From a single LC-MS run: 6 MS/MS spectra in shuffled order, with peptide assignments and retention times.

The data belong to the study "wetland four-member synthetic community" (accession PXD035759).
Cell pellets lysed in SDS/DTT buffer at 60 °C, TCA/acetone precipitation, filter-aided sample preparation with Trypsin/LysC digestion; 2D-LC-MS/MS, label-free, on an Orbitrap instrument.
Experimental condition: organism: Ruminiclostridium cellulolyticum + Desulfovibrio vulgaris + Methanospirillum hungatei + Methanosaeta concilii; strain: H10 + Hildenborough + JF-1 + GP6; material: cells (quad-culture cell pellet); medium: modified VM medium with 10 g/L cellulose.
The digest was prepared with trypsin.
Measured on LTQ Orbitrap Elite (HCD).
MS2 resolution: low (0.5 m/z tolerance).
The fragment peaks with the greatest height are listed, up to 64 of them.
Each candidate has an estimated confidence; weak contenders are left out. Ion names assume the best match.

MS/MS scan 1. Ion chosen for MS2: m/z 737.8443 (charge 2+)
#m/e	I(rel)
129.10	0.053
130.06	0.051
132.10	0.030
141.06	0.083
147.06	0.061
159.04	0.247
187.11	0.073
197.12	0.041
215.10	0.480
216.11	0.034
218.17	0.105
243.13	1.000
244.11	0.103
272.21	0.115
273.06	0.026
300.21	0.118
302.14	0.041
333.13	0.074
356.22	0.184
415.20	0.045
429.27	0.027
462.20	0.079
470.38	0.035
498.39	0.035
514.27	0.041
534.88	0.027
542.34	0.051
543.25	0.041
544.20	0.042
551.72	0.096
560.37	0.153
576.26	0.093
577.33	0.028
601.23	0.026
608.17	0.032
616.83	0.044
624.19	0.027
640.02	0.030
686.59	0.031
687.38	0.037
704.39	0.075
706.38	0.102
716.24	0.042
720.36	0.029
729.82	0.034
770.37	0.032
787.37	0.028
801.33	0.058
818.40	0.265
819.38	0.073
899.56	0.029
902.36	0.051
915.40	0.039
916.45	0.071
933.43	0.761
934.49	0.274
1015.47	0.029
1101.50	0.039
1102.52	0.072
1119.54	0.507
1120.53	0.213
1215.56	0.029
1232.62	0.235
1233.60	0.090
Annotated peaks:
129.10  y1-H2O
147.06  y1
159.04  imm W
215.10  a2
218.17  y2
243.13  b2
333.13  y3
356.22  b3
462.20  y4
514.27  a4
542.34  b4
551.72  y9-H2O++ or y9-NH3++
560.37  y9++
576.26  y5
577.33  y5 M+1
616.83  y10++
687.38  y6-NH3
704.39  y6
801.33  y7-NH3
818.40  y7
819.38  y7 M+1
899.56  b7
915.40  y8-H2O
916.45  y8-NH3
933.43  y8
934.49  y8 M+1
1101.50  y9-H2O
1102.52  y9-NH3
1119.54  y9
1120.53  y9 M+1
1215.56  y10-NH3
1232.62  y10
1233.60  y10 M+1
Best hit: LELWDNQNEDAK (confidence 0.99)
Retention time: 31.4 min

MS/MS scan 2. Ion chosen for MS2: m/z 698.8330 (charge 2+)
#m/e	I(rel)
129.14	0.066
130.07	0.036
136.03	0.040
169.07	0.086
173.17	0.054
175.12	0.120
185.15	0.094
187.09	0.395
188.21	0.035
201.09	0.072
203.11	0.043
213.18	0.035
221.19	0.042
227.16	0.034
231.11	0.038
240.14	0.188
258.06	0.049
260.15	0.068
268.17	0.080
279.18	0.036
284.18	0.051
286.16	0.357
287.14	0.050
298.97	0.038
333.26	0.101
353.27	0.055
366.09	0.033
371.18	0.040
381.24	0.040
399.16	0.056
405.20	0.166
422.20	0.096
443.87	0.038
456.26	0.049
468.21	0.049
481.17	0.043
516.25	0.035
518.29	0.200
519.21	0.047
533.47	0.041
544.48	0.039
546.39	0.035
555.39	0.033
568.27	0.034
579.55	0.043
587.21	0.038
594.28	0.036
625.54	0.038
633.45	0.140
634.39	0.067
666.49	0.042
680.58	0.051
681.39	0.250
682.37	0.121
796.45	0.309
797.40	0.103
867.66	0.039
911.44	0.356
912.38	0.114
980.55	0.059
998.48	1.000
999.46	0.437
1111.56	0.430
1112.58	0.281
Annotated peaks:
136.03  imm Y
169.07  b2-H2O
175.12  y1
187.09  b2
268.17  b3-H2O
286.16  b3
371.18  a4
381.24  b4-H2O
399.16  b4
405.20  y3
456.26  y7++
468.21  b5-H2O
518.29  y4
519.21  y4 M+1
633.45  y5
796.45  y6
797.40  y6 M+1
911.44  y7
912.38  y7 M+1
980.55  y8-H2O
998.48  y8
999.46  y8 M+1
1111.56  y9
1112.58  y9 M+1
Best hit: EGVISDYDITER (confidence 0.99)
Retention time: 31.5 min

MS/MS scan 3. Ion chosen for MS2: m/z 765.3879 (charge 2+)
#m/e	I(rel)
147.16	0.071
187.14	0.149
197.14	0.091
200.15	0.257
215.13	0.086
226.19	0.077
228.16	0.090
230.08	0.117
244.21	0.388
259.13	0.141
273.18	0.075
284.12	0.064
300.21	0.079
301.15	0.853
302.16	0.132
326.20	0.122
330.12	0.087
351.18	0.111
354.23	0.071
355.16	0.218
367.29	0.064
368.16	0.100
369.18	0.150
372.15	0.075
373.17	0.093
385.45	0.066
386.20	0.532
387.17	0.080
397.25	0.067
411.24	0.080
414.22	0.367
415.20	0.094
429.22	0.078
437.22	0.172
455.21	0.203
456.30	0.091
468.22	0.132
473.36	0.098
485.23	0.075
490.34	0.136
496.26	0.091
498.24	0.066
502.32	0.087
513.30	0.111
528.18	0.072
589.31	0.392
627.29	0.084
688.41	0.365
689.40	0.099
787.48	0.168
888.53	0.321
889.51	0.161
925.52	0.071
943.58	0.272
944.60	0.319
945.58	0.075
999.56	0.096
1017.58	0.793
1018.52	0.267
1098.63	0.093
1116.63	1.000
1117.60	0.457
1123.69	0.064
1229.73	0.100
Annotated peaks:
147.16  y1
187.14  b2
226.19  y2-H2O
244.21  y2
273.18  a3
284.12  b3-NH3
301.15  b3
355.16  y3-H2O
373.17  y3
385.45  y7-H2O++
386.20  a4
397.25  b4-NH3
414.22  b4
415.20  b4 M+1
496.26  b5-NH3
502.32  y4
513.30  b5
589.31  y5
688.41  y6
689.40  y6 M+1
787.48  y7
888.53  y8
889.51  y8 M+1
999.56  y9-H2O
1017.58  y9
1018.52  y9 M+1
1098.63  y10-H2O
1116.63  y10
1117.60  y10 M+1
1229.73  y11
Best hit: ADNIVETVVSEEPK (confidence 0.99)
Retention time: 41.3 min

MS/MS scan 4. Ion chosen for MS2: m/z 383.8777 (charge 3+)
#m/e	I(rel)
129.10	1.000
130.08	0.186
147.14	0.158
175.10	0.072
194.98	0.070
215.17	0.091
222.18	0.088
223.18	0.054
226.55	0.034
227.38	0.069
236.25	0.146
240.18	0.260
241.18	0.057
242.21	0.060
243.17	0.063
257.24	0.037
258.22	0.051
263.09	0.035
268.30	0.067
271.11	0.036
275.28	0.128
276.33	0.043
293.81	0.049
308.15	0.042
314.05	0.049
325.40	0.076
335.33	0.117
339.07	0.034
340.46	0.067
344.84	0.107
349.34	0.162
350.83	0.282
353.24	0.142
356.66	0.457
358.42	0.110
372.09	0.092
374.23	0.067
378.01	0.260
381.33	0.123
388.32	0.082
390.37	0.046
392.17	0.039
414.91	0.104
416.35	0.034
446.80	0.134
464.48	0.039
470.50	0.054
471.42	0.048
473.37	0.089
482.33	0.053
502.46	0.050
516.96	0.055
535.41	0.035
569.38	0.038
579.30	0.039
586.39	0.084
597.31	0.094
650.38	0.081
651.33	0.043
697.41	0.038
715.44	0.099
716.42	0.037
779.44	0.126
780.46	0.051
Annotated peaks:
129.10  y1-H2O
147.14  y1
240.18  b2-H2O
257.24  y2-H2O
268.30  y4++
275.28  y2
308.15  b5++
353.24  b3-H2O
378.01  p-H2O+++
388.32  y3
390.37  y6++
446.80  y7++
535.41  y4
597.31  b5-H2O
650.38  y5
651.33  y5 M+1
779.44  y6
780.46  y6 M+1
Best hit: EKIEDM(+15.99)IKK (confidence 0.99)
Retention time: 12.7 min

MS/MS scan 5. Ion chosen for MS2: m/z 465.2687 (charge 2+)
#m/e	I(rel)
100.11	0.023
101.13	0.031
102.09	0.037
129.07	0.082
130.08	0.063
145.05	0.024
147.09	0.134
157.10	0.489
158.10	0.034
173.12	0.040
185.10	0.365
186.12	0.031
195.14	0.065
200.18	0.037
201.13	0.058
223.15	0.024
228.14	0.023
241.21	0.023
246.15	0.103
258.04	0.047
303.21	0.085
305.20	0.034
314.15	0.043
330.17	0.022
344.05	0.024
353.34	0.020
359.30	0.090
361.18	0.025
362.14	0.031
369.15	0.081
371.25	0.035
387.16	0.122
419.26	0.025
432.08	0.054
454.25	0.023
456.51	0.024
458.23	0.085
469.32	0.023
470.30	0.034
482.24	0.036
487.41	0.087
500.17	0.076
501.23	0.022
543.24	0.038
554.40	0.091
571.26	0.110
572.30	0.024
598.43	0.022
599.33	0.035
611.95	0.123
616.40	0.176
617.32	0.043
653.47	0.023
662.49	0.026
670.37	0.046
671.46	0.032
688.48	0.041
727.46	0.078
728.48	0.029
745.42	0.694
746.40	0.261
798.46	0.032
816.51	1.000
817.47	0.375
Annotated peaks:
129.07  y1-H2O
147.09  y1
157.10  a2
185.10  b2
228.14  y2-H2O
246.15  y2
314.15  b3
359.30  y3
469.32  y4-H2O
470.30  y4-NH3
487.41  y4
543.24  a5
571.26  b5
572.30  b5 M+1
598.43  y5-H2O
599.33  y5-NH3
616.40  y5
617.32  y5 M+1
727.46  y6-H2O
745.42  y6
746.40  y6 M+1
798.46  y7-H2O
816.51  y7
817.47  y7 M+1
Best hit: IAEEQIVK (confidence 0.99)
Retention time: 16.1 min

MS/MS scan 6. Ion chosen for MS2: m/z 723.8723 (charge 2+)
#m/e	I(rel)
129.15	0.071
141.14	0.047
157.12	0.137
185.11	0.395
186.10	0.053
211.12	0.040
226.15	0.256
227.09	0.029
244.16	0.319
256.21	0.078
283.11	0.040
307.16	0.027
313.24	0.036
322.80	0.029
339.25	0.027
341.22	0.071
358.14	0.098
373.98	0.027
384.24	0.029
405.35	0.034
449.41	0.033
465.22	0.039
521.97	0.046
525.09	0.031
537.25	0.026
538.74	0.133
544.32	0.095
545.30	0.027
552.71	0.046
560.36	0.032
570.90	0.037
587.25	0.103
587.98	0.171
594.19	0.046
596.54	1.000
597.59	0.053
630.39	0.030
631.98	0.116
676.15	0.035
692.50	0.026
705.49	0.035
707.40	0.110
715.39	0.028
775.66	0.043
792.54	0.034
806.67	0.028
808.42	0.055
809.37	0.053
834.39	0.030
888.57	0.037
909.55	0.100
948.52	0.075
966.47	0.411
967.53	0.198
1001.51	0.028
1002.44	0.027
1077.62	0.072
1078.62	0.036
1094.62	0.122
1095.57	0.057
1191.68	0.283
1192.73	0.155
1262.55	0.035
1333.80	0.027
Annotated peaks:
129.15  y1-H2O
157.12  a2
185.11  b2
226.15  y2-H2O
244.16  y2
256.21  b3
341.22  y3-NH3
358.14  y3
538.74  y9-H2O++
544.32  y4
545.30  y4 M+1
587.25  y10-H2O++
596.54  y10++
631.98  y11++
707.40  y5
808.42  y6
909.55  y7
948.52  y8-H2O
966.47  y8
967.53  y8 M+1
1077.62  y9-NH3
1078.62  y9-NH3 M+1
1094.62  y9
1095.57  y9 M+1
1191.68  y10
1192.73  y10 M+1
1262.55  y11
1333.80  y12
Best hit: IAAPQGTTYWNPK (confidence 0.99)
Retention time: 28.5 min